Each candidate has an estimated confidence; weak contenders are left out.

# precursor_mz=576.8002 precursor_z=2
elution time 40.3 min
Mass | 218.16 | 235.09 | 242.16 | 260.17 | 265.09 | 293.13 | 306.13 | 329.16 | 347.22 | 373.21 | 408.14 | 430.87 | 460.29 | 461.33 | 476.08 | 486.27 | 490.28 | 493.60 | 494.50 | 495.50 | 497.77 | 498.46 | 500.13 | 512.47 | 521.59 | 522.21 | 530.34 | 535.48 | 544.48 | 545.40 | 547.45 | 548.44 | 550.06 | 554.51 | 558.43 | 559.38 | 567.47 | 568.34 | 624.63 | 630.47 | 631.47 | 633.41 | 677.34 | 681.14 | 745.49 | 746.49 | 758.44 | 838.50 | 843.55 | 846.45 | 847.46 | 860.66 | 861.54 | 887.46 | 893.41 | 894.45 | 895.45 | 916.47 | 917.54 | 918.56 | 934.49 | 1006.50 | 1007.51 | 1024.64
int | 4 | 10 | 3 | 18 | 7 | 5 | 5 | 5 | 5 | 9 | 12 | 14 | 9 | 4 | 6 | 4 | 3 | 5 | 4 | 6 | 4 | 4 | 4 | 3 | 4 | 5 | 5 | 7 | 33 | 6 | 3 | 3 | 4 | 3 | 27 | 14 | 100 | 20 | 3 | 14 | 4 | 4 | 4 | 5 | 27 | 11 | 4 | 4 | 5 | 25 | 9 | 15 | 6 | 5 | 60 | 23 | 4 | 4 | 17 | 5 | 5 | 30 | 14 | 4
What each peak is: 260.17 y2 +LK, 745.49 y6, 373.21 y6(2+), 860.66 y7 +D, 430.87 y7(2+), 293.13 b2 +YE, 408.14 b3 +D, 677.34 b5 +LR, 893.41 b7 +SE, 1006.50 b8 +L, 242.16 y2-H2O, 843.55 y7-NH3, 265.09 a2, 567.47 parent-H2O(2+), 746.49 y6 13C, 861.54 y7 13C, 894.45 b7 13C, 1007.51 b8 13C
Candidate sequences:
#1 YEDLRSELK, probability 99%
Modified residues: none
Chemical formula: C50H81N13O18
Theoretical neutral mass: 1151.5823 Da
Mass error: +3.1 ppm
Share of listed intensity explained: 52%
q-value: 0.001
Order taken from the database: Y1-E2, L4-R5, S6-E7

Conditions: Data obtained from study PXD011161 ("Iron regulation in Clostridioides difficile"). Species of origin: Clostridioides difficile 050-P50-2011. Sample conditions: material: cells (cytoplasmic proteome); genotype: wild type; treatment: high iron; dose: 15 µM iron; time: exponential growth phase; medium: Clostridium difficile minimal medium (CDMM). Proteolytic enzyme: trypsin. Acquired on LTQ Orbitrap Elite with CID. Fragment m/z values are accurate only to about 0.5.